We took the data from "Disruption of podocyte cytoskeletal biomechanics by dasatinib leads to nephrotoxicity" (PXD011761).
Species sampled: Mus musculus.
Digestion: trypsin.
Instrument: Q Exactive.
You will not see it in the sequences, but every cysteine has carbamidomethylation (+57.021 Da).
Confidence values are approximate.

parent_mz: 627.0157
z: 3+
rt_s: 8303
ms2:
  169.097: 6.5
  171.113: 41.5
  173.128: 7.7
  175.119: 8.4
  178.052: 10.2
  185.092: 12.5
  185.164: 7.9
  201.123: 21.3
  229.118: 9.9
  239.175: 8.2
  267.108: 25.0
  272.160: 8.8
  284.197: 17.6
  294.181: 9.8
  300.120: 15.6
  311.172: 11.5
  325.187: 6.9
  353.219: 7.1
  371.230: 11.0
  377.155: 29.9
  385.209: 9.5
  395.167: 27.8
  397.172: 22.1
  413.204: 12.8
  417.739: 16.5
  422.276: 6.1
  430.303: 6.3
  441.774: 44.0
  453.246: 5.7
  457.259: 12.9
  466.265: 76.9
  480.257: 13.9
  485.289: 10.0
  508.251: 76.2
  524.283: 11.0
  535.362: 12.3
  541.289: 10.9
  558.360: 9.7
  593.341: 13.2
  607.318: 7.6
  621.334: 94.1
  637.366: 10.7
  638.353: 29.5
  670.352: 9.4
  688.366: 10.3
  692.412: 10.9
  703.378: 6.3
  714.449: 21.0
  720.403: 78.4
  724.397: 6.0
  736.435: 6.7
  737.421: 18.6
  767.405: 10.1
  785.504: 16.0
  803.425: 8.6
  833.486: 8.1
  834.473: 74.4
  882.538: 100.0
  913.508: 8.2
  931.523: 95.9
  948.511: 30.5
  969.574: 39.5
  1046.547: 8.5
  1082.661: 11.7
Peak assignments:
185.09 → internal PS
201.12 → internal LD-CO
229.12 → internal LD
267.11 → b2
294.18 → y2
300.12 → internal PSD
311.17 → b5^2
377.16 → b3-H2O
395.17 → b3
397.17 → internal DPPS
413.20 → internal PSDL
417.74 → y7^2
422.28 → y3
457.26 → y8-H2O^2
466.27 → y8^2
480.26 → a4
508.25 → b4
535.36 → y4
593.34 → a5
621.33 → b5
638.35 → internal PPSDLK
688.37 → internal PSDLKF
692.41 → a6
703.38 → b6-NH3
720.40 → b6
737.42 → y6
833.49 → b7
834.47 → y7
913.51 → y8-H2O
931.52 → y8
948.51 → b8
1046.55 → y9
Peptide: HEQILVLDPPSDLKFK
Est. probability: 99%
Elemental formula: C87H139N21O25 | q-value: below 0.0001 | Taxon: Mus musculus | Observed mass: 1878.025 Da | Residues the ladder does not order: H1-E2, S11-D12, F15-K16